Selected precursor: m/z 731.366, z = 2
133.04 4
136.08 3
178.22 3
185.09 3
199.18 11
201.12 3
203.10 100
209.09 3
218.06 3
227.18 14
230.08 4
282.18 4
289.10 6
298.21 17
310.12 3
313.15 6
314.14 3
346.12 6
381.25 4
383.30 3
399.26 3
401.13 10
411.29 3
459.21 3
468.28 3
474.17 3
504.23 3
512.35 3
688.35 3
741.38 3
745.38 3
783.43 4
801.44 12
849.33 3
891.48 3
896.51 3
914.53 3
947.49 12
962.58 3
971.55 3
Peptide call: LLALTSSDLGC(+57.02)QPS (prob. 0.99)
Modified residues: carbamidomethylation on C11
Theoretical neutral mass: 1460.7181 Da
Explained intensity: 74%
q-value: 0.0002
Protein: Transmembrane protein 192 (TMEM192, Q8IY95)
Location: 256-269
Protein's organism: Homo sapiens
Neutral mass: 1460.717 Da
Assigned peaks: 133.04 is imm C(cam); 185.09 is y2-H2O; 199.18 is a2; 203.10 is y2; 218.06 is internal GC(+57.02); 227.18 is b2; 289.10 is internal C(+57.02)Q; 298.21 is b3; 313.15 is y3-H2O; 314.14 is y3-NH3; 346.12 is internal GC(+57.02)Q; 383.30 is a4; 399.26 is internal LALT; 411.29 is b4; 474.17 is y4-NH3; 512.35 is b5; 783.43 is b8-H2O; 801.44 is b8; 896.51 is b9-H2O; 914.53 is b9; 971.55 is b10

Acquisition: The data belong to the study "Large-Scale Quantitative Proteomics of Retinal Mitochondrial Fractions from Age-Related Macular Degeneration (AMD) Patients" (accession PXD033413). Organism(s): Homo sapiens. The sample: material: retinal pigment epithelium, organelle-enriched fraction; clinical group: no AMD (Minnesota Grading System stage 1). Proteolysis: trypsin. Acquisition was done on Orbitrap Fusion Lumos.